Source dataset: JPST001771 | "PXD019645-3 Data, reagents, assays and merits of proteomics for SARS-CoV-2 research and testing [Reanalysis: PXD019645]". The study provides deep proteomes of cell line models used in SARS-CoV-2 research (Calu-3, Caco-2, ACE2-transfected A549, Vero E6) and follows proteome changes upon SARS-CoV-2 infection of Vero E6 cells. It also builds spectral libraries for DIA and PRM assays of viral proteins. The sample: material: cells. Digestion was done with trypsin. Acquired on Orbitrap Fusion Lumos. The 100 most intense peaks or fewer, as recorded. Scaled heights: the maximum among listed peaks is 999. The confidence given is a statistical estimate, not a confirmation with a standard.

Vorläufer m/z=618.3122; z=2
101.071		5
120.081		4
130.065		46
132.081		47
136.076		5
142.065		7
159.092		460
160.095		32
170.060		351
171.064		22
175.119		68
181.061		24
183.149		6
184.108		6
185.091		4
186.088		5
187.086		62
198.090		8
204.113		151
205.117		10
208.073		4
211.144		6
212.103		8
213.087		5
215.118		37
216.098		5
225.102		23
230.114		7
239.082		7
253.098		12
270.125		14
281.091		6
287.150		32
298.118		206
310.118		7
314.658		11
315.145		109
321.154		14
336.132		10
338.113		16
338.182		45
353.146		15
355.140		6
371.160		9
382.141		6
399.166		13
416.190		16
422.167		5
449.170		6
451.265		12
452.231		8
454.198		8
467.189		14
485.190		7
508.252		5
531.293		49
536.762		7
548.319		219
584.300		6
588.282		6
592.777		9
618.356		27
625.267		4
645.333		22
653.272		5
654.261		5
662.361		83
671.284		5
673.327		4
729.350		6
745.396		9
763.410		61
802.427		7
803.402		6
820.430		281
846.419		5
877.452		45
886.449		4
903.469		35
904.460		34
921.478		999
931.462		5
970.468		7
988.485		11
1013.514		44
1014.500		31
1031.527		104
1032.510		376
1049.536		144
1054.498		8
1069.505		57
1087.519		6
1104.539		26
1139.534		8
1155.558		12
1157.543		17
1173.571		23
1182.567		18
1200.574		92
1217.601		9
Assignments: y1 +R (175.119), y2 +Y (338.182), y3 +L (451.265), y4 +P (548.319), y5 +N (662.361), y6 +T (763.410), y7 +G (820.430), y8 +T (921.478), y9 +Q (1049.536), b2 +WQ (315.145), b3 +T (416.190), y2-NH3 (321.154), y4-NH3 (531.293), y5-NH3 (645.333), y6-H2O (745.396), y7-H2O (802.427), y7-NH3 (803.402), y8-H2O (903.469), y8-NH3 (904.460), y9-H2O (1031.527), y9-NH3 (1032.510), b2-NH3 (298.118), b3-NH3 (399.166), b6-NH3 (671.284), a2 (287.150), internal PL-CO (183.149), internal NP-CO (184.108), internal PL (211.144), internal NP (212.103), internal TN (216.098), internal QT (230.114), Imm-Q (101.071), Imm-Y (136.076), Imm-W (159.092), Imm-W M+1 (160.095)
Shortlist: {"WQTGTNPLYR": "99%"}
Formula: C56H82N16O16
Mass error: +0.3 ppm
Backbone bonds with an ion: 9 of 9
Observed mass: 1234.610 Da
Residues the ladder does not order: none